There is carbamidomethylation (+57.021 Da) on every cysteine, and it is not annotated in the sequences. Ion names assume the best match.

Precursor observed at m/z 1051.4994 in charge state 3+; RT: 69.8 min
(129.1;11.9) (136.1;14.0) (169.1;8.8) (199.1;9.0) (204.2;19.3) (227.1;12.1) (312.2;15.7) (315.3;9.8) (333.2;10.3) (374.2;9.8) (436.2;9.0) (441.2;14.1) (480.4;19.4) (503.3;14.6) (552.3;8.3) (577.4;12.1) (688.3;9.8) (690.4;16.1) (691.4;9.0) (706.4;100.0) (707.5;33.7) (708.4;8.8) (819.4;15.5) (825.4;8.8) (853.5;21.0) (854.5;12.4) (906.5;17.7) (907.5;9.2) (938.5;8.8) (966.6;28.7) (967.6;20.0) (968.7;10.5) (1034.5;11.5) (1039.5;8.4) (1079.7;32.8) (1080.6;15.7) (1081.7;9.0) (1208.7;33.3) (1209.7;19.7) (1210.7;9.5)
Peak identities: 706.4: y6; 707.5: y6 M+1; 1208.7: b10; 1079.7: b9; 966.6: b8; 853.5: b7; 967.6: b8 M+1; 1209.7: b10 M+1; 480.4: y4; 204.2: y2; 906.5: y8; 690.4: b6; 1080.6: b9 M+1; 819.4: y7; 136.1: Y immonium; 854.5: b7 M+1; 577.4: b5; 129.1: y1-18; 1034.5: y9; 333.2: y3; 315.3: y3-18; 688.3: y6-18; 907.5: y8 M+1; 691.4: b6 M+1; 169.1: b2-17
Suggested sequence: KGYEVLYLIEPVDEYCM(+15.99)QSLPEFEGK (confidence 99%)
Modifications: oxidation on M17
Chemical formula: C143H214N30O46S2
Source protein: Histidine kinase/HSP90-like ATPase domain-containing protein (A0A913XNS9)
Location: 605-630
Taxon: Exaiptasia diaphana
Order not fixed by the main ion series: K1-V5, P11-M17, P21-E22, G25-K26

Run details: Derived from Exaiptasia diaphana. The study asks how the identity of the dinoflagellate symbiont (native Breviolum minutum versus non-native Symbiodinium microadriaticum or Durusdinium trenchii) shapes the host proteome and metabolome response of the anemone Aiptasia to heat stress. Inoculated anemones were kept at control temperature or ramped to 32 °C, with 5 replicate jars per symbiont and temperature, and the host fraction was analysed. Proteins were digested with trypsin. Acquisition: HCD on Orbitrap Fusion Lumos. MS2 resolution: low (0.5 m/z tolerance).